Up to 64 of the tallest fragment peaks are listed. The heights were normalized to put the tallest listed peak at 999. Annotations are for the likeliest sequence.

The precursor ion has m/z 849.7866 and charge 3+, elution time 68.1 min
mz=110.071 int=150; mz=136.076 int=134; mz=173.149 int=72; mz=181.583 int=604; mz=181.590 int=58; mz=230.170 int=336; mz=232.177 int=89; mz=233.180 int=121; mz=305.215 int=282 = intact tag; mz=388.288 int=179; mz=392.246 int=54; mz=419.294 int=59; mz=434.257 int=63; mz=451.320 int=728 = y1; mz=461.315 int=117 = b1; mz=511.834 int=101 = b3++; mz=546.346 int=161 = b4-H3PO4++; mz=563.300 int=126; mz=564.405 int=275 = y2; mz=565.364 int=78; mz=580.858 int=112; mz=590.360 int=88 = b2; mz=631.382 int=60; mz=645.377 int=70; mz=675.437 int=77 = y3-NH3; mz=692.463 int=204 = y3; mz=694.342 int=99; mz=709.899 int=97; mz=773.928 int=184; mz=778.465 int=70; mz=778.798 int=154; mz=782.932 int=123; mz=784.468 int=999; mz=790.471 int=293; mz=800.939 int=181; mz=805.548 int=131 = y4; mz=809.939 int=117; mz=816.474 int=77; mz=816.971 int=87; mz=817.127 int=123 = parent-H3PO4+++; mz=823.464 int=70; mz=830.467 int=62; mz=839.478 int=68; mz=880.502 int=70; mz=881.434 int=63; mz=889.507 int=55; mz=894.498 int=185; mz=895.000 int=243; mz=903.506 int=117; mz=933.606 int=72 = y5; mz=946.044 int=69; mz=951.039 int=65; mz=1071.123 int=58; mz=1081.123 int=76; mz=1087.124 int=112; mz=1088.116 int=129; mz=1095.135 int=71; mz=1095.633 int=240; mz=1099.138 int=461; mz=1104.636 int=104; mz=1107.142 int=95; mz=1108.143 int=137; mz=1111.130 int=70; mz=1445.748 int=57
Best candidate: [+304.2071]-REK[+304.2071]S[+79.9663]S[+79.9663]EEQLQIK[+304.2071] (almost certain, 99%)
Mods: a TMTpro tag on the N-terminus, a TMTpro tag on K3, phosphorylation on S4, phosphorylation on S5 and a TMTpro tag on K12 | Elemental formula: C85[13C]21H184N22[15N]6O38P2 | Share of listed intensity explained: 24% | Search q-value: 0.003 | Protein match: Uncharacterized protein (PF3D7_1228400, Q8I5D4) | Position in protein: 174-185 | Order taken from the database: S4-E7

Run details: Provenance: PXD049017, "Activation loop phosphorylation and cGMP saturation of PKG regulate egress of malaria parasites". Taxon: Plasmodium falciparum 3D7. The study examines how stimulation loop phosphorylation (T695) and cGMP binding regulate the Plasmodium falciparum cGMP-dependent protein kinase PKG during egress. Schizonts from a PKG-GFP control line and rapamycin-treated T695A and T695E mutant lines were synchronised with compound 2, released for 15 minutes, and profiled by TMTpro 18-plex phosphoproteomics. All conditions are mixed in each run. The sample: strain: 3D7; material: schizonts; treatment: compound 2 for 2 h then washout for 15 min; extract: phosphopeptides (SMOAC TiO2 and Fe-NTA), high pH reversed-phase fraction; tmt mix: PKG-GFP control, pkg T695A and pkg T695E lines (rapamycin treated), 3 biological x 2 technical replicates; fraction: 4. Enzyme: trypsin. How were the spectra acquired? On Orbitrap Eclipse, using HCD.